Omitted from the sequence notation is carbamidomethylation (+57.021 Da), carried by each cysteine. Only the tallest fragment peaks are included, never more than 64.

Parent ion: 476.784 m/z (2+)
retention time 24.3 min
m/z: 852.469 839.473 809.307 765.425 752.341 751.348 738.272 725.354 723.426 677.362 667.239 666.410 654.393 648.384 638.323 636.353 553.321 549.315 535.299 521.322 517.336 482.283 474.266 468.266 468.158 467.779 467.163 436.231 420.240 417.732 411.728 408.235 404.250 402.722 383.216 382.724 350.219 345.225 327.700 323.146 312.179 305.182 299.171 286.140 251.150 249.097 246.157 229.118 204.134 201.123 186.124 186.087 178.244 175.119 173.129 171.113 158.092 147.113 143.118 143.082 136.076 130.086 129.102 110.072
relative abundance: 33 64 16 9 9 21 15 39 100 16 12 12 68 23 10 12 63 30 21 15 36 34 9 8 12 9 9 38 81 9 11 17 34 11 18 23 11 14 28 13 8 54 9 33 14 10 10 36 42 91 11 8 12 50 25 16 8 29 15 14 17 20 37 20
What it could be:
* IGQHLVTGK 0.99
Modifications: none
Theoretical neutral mass: 951.5502 Da
Share of listed intensity explained: 58%
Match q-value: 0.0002
Measured neutral mass: 951.553 Da
Order taken from the database: none
Fragment ions:
immonium H: 110.072
y1-H2O: 129.102
y1-NH3: 130.086
a2: 143.118
y1: 147.113
internal-GQ-CO: 158.092
b2: 171.113
internal-VT-CO: 173.129
internal-GQ: 186.087
y2-H2O: 186.124
internal-VT: 201.123
y2: 204.134
internal-HL: 251.150
b3: 299.171
y3: 305.182
internal-GQH: 323.146
y6++: 327.700
internal-HLV: 350.219
y7-H2O++: 382.724
y7-NH3++: 383.216
y4: 404.250
a4: 408.235
y8-NH3++: 411.728
y8++: 420.240
b4: 436.231
p-H2O++: 467.779
p-NH3++: 468.266
y5: 517.336
a5: 521.322
b5: 549.315
b6: 648.384
y6: 654.393
y7-NH3: 765.425
y8: 839.473

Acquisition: Sample organism: Moorella thermoacetica ATCC 39073. Experimental condition: strain: ATCC 39073. The peptides come from proteins digested with trypsin. Run on Orbitrap Fusion Lumos, fragmented with HCD.